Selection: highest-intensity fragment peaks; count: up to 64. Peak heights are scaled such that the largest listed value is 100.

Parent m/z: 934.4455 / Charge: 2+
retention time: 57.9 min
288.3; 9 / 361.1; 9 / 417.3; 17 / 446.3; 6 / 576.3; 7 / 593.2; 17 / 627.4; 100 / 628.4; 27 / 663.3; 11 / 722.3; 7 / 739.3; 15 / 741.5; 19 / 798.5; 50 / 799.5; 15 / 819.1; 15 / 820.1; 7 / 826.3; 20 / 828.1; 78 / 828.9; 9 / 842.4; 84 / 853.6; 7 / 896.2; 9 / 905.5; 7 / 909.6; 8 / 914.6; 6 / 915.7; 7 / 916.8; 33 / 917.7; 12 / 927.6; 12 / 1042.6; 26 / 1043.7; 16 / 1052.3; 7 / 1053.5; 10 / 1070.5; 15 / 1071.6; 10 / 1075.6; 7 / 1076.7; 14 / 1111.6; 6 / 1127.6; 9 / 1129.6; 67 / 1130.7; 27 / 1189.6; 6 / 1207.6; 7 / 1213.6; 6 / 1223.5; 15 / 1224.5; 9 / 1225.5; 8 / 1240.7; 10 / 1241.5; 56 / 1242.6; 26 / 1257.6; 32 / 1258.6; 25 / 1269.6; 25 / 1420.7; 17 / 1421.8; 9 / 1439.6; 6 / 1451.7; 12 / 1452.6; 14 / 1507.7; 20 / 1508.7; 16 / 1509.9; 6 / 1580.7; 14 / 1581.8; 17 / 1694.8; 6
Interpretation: NVFSYQSDEGNPLELR
Probability: 99%
Mods: none; Formula: C81H122N22O29; Calculated mass: 1866.8748 Da; Precursor mass error: +0.9 ppm; Intensity explained: 75%; Bonds covered: 12 of 15; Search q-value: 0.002; Neutral mass: 1866.876 Da; Specificity: one end was not made by the enzyme; Residues the ladder does not order: N1-V2, P12-L13, L15-R16
Peaks accounted for:
627.4 y5+
828.1 y14++
1129.6 y10+
1241.5 b11+
798.5 y7+
1257.6 y11+
628.4 y5+ M+1
1130.7 y10+ M+1
1242.6 b11+ M+1
1042.6 y9+
1258.6 y11+ M+1
1507.7 y13+
826.3 b7+
741.5 y6+
593.2 b5-H2O+
1420.7 y12+
1581.8 b14+ M+1
417.3 y3+
1508.7 y13+ M+1
1043.7 y9+ M+1
799.5 y7+ M+1
819.1 y14-H2O++
739.3 b6+
1070.5 b9+
1223.5 b11-H2O+
1580.7 b14+
1452.6 b13+ M+1
1451.7 b13+
927.6 y8+
1071.6 b9+ M+1
1240.7 y11-NH3+
1053.5 b9-NH3+
361.1 b3+
288.3 y2+
1421.8 y12+ M+1
1127.6 b10+
909.6 y8-H2O+
722.3 b6-NH3+
1052.3 b9-H2O+
1213.6 a11+
1111.6 y10-H2O+

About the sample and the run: Conditions of this sample: run type: fraction series; organism: Methanosaeta and Candidatus Velamenicoccus archaeovorus (enrichment culture); material: cells; medium: methanogenic medium with limonene as carbon source; fraction: gel slice 10. Digestion: trypsin. The instrument was LTQ Orbitrap Velos, and the fragmentation method was CID. Fragment tolerance: 0.5 m/z.